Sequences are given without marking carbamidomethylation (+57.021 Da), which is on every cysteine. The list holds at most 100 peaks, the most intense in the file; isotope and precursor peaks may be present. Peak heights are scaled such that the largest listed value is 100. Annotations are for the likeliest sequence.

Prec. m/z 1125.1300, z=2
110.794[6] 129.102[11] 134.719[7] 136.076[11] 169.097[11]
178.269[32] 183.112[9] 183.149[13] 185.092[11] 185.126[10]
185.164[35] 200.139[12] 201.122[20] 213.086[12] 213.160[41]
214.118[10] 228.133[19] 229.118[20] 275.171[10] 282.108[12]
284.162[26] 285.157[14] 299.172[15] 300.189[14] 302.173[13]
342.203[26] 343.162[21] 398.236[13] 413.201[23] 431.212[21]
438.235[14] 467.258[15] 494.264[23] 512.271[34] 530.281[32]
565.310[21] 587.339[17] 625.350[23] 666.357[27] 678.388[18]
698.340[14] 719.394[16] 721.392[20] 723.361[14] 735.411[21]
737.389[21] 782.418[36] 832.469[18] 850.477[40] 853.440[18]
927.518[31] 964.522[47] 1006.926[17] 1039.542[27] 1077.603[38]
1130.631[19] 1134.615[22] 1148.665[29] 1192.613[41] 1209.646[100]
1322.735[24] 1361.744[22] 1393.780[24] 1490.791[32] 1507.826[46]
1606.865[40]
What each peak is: 782.42 -> y7, 853.44 -> y8, 1039.54 -> y10, 1209.65 -> y12, 1322.74 -> y13, 1393.78 -> y14, 1507.83 -> y15, 1606.87 -> y16, 213.16 -> b2, 342.20 -> b3, 530.28 -> b5, 927.52 -> b9, 228.13 -> y2-H2O, 229.12 -> y2-NH3, 343.16 -> y3-NH3, 1134.62 -> y11-H2O, 1192.61 -> y12-NH3, 1490.79 -> y15-NH3, 512.27 -> b5-H2O, 625.35 -> b6-H2O, 185.16 -> a2, 183.11 -> internal-SL-H2O, 185.13 -> internal-AI, 201.12 -> internal-SL, 214.12 -> internal-VN, 284.16 -> internal-TSL-H2O, 285.16 -> internal-VNA, 299.17 -> internal-NAI, 300.19 -> internal-SLV, 302.17 -> internal-TSL, 398.24 -> internal-LVNA, 431.21 -> internal-ETSL
Leading candidate: LVETSLVNAIGISVAHTALNLN
Confidence in the match: 99%
PTMs: none
Precursor error: +1.2 ppm
Share of listed intensity explained: 57%
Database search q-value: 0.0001
Protein: Pyruvate kinase (pyk, Q99TG5)
Location: 350-371
Taxon: Staphylococcus aureus

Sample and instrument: Taxonomy: Staphylococcus aureus. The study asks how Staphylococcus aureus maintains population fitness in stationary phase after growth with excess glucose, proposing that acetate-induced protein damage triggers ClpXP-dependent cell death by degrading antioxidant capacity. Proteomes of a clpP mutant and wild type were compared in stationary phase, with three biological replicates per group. Proteins were proteolysed with trypsin. The data come from Orbitrap Fusion Lumos.